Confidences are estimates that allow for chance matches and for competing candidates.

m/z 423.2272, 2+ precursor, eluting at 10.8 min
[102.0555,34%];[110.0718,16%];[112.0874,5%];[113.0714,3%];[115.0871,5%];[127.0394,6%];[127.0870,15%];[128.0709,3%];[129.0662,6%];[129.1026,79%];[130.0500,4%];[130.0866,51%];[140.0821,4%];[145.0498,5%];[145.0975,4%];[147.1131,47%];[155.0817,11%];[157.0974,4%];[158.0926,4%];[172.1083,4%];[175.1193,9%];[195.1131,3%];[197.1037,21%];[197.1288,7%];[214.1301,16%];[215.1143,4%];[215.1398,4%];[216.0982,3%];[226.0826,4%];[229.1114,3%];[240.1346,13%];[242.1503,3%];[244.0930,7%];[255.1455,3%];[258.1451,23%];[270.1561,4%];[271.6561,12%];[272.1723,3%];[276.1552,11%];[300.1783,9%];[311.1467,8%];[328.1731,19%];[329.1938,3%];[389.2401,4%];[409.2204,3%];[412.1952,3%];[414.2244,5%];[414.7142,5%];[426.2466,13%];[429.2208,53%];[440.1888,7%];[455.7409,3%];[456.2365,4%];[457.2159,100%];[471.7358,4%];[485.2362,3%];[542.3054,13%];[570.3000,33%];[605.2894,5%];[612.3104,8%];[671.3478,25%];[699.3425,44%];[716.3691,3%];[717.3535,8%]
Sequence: GRNEIEK (99%)
Mods: none
Formula: C34H60N12O13
Matched intensity: 74%
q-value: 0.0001
Stretches of unproven order: G1-R2
Identified fragments:
147.1131 → y1
276.1552 → y2
389.2401 → y3
214.1301 → b2
328.1731 → b3
457.2159 → b4
229.1114 → b4++
570.3000 → b5
699.3425 → b6
129.1026 → y1-H2O
130.0866 → y1-NH3
258.1451 → y2-H2O
197.1037 → b2-NH3
311.1467 → b3-NH3
440.1888 → b4-NH3
300.1783 → a3
429.2208 → a4
542.3054 → a5
671.3478 → a6
414.2244 → p-H2O++
414.7142 → p-NH3++
216.0982 → internal-NE-CO
226.0826 → internal-NE-H2O
244.0930 → internal-NE
102.0555 → imm. E
112.0874 → imm. R-NH3

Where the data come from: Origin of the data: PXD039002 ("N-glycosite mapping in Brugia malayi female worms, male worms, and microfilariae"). Sample source (organism): Brugia malayi. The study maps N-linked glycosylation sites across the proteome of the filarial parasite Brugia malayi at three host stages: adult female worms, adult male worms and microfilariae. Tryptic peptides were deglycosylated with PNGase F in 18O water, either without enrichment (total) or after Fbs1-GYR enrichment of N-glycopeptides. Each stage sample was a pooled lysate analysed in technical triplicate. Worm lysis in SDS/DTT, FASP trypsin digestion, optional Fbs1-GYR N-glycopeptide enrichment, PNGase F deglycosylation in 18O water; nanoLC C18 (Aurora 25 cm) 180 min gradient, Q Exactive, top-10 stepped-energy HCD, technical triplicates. Sample details: material: whole worms; time: adult male; treatment: PNGase F deglycosylation in 18O water; extract: total tryptic peptides (no enrichment). Enzymatic digestion was performed using trypsin. Acquired on Q Exactive.